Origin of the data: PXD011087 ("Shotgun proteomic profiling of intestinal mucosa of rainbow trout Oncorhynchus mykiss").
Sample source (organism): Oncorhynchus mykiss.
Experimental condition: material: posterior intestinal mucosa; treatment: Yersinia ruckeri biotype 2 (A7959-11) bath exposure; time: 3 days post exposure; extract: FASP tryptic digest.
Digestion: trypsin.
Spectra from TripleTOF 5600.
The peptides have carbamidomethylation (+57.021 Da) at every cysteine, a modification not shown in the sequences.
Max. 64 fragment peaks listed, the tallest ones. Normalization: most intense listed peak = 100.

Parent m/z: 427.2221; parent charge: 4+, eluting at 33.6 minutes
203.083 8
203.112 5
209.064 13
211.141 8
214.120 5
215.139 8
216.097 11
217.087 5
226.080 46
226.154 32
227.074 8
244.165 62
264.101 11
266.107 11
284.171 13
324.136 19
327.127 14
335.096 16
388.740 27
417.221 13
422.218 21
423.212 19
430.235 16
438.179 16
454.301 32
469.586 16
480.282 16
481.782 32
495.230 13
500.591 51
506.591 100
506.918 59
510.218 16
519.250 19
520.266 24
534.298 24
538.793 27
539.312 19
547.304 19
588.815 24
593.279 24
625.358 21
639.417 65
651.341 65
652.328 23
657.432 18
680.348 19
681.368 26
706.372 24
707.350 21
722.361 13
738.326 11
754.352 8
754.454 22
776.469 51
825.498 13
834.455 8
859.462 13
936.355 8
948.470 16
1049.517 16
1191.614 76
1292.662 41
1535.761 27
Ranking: {"GIENTDNWHGKPLPK": "very strong, 99%"}
Modifications: none | Error: +0.5 ppm | Intensity explained: 32% | Bonds covered: 10 of 14 | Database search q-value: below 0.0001 | Observed mass: 1704.859 Da | Stretches of unproven order: G1-I2, G10-K11, P12-L13, P14-K15
Ions assigned:
| m/z | ion |
|---|---|
| 1191.61 | y10 |
| 639.42 | y6 |
| 244.17 | y2 |
| 776.47 | y7 |
| 1292.66 | y11 |
| 454.30 | y4 |
| 481.78 | y8++ |
| 226.15 | y2-H2O |
| 388.74 | y7++ |
| 538.79 | y9++ |
| 1535.76 | y13 |
| 469.59 | y12+++ |